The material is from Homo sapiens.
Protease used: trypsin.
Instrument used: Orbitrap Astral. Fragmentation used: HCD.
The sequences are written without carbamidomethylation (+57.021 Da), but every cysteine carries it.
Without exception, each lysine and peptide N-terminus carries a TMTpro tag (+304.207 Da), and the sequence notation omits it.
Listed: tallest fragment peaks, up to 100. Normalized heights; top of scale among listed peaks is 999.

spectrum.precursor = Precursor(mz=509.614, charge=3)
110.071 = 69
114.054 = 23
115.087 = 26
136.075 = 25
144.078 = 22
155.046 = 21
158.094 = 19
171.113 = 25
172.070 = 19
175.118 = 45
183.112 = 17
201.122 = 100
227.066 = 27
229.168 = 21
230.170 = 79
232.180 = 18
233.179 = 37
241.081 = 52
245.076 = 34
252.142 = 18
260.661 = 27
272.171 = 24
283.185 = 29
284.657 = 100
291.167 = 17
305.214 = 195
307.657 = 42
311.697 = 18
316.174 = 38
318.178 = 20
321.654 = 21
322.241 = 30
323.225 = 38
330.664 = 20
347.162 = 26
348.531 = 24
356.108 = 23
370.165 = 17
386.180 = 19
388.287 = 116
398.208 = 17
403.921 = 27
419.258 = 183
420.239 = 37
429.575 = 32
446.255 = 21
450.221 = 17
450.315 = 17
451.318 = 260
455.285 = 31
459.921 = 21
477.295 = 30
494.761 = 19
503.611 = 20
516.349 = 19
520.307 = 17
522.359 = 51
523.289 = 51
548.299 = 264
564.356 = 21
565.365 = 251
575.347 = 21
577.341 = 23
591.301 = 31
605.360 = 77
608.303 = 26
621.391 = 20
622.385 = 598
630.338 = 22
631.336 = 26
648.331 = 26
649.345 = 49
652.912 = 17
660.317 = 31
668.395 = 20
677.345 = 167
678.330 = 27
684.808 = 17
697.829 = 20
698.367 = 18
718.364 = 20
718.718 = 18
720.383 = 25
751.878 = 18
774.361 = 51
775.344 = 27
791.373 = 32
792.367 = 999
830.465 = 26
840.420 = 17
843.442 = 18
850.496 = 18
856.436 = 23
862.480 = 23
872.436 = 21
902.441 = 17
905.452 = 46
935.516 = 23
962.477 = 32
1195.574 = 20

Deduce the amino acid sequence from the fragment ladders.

Precursor: m/z 509.614; charge: 3+; neutral mass: 1525.820 Da.

From a start of water plus a proton (19.018), the y ions read from the C-terminal end:
y1 451.318: +432.300 = K(+304.21)
y2 565.365: +114.047 = N
y3 622.385: +57.020 = G
y5 850.496: +228.111 = a gap (could be D + L/I, or E + V, or M + P, in either order)
Whole peptide (MH+) minus the last y ion: 676.33 = a gap, not read here

For the b series, read from the N-terminus and start from a proton (1.007):
b1 419.258: +418.251 = N with the terminal +304.21
b2 548.299: +129.041 = E
b3 677.345: +129.046 = E
b4 792.367: +115.022 = D
b5 905.452: +113.085 = L/I
b6 962.477: +57.025 = G
Difference between MH+ less water and the last b ion: 546.34 = a gap (could be K(+304.21) + N, in either order)

With a calculated mass of 1525.823 Da, NEEDIGNK is the matched peptide. The ladders do not distinguish L from I.

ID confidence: 0.99
Fragment annotation: 451.318 = y(1), 565.365 = y(2), 283.185 = y(2)^2, 622.385 = y(3), 311.697 = y(3)^2, 850.496 = y(5), 419.258 = b(1), 548.299 = b(2), 677.345 = b(3), 792.367 = b(4), 905.452 = b(5), 962.477 = b(6), 605.360 = y(3)-NH3, 660.317 = b(3)-NH3, 774.361 = b(4)-H2O, 775.344 = b(4)-NH3, 520.307 = a(2), 649.345 = a(3), 503.611 = prec-H2O^3, 144.078 = int(GN-CO), 171.113 = int(IG), 172.070 = int(GN), 227.066 = int(ED-H2O), 245.076 = int(ED), 305.214 = tag ion